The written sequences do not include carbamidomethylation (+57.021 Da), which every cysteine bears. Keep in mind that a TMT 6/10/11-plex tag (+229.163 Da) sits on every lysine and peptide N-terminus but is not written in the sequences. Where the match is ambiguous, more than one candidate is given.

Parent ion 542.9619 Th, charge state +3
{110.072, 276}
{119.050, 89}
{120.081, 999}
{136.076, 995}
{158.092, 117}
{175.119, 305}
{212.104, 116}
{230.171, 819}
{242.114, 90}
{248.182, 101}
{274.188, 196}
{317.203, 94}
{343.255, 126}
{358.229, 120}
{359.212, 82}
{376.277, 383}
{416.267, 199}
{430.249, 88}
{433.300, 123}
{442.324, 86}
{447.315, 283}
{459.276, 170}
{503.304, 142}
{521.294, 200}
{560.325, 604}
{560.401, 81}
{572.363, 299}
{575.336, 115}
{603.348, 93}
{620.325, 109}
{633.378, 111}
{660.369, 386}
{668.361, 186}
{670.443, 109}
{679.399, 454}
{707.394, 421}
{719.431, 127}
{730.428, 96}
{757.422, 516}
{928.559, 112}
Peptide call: SVSGFYPGSIEVR
How sure: near certain
Alternatives: none
Modifications: only the fixed ones | Monoisotopic mass: 1625.8616 Da | Error: +1.4 ppm | Bond coverage: 10 of 12 | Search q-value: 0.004 | Neutral mass: 1625.864 Da | Cleavage: one end was not made by the enzyme
Peak annotations: [(120.08, "immonium F"), (136.08, "immonium Y"), (230.17, "intact tag"), (560.33, "b4"), (757.42, "y7"), (679.40, "a5"), (707.39, "b5"), (660.37, "y6"), (175.12, "y1"), (416.27, "b2"), (274.19, "y2"), (503.30, "b3"), (158.09, "y1-NH3"), (317.20, "b1"), (603.35, "y5"), (242.11, "int(PGS)")]

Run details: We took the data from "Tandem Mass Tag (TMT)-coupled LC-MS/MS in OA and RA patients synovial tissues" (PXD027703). The material is from Homo sapiens. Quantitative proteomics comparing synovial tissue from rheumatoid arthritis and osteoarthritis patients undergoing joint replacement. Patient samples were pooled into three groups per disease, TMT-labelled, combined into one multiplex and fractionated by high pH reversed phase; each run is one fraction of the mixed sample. The sample: run type: fraction series; material: synovial tissue; mixed groups: rheumatoid arthritis pools and osteoarthritis pools; extract: high pH reversed-phase peptide fraction. Protease for the digest: trypsin. Spectra were acquired by HCD fragmentation; the instrument was Q Exactive.